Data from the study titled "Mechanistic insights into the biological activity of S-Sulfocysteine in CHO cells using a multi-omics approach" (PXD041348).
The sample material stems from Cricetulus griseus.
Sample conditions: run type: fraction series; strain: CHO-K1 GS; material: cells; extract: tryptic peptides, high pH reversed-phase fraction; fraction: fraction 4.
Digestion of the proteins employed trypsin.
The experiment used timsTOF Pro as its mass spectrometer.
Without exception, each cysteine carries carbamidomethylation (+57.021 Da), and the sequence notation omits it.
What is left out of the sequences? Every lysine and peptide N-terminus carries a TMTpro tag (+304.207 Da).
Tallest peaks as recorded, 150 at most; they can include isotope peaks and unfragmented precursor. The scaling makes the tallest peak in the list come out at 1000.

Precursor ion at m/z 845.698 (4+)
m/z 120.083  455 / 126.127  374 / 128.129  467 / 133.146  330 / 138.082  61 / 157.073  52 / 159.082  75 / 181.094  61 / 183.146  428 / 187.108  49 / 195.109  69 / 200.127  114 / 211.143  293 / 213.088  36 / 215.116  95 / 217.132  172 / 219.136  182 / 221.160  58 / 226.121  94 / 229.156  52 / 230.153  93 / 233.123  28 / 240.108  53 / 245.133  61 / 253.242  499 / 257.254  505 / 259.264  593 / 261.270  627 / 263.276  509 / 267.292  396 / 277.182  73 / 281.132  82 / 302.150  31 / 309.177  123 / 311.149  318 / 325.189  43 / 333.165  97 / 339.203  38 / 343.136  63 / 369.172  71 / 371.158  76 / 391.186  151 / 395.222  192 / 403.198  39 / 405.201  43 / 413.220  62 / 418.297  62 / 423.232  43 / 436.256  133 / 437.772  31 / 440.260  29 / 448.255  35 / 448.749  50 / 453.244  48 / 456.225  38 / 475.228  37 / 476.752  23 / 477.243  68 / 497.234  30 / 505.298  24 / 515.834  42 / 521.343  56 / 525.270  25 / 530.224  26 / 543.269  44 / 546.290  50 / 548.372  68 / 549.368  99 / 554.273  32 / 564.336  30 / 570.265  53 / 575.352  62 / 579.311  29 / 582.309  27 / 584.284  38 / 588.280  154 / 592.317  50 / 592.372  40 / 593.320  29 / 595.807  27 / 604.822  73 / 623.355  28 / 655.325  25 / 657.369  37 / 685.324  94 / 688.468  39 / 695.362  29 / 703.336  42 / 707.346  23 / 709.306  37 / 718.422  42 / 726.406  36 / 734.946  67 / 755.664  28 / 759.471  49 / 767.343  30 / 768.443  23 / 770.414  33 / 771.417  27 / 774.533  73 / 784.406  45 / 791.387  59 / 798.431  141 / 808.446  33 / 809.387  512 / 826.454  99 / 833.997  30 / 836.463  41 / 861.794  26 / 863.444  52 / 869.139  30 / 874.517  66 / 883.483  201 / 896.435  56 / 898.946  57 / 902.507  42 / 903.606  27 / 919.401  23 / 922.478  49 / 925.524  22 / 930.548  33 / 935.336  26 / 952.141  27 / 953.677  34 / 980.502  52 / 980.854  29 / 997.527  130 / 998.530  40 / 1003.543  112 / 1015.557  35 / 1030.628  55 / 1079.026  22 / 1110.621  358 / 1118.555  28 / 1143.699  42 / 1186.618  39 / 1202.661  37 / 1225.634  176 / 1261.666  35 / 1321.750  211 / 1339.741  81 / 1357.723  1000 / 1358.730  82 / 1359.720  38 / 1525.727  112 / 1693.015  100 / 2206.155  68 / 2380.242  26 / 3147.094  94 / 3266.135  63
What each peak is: 456.23 y4 | 584.28 y5 | 809.39 y7 | 405.20 y7^2+ | 922.48 y8 | 582.31 y10^2+ | 1357.72 y12 | 418.30 b1 | 592.37 b3 | 826.45 b5 | 883.48 b6 | 997.53 b7 | 1110.62 b8 | 1225.63 b9 | 791.39 y7-18 | 808.45 b5-18 | 980.50 b7-17 | 302.15 int PFG | 339.20 int QPL | 403.20 int PFGT | 436.26 int QPLP | 588.28 int PFGTGQ | 120.08 F immonium | 126.13 reporter | 128.13 reporter | 133.15 reporter | 998.53 b7 iso1 | 1358.73 y12 iso1
Proposed sequence: LSSSFGNLDPFGTGQPLPPLQIPQQTAQH
P(correct): 90%
Mods: only the fixed ones
Backbone bonds with an ion: 13 of 28
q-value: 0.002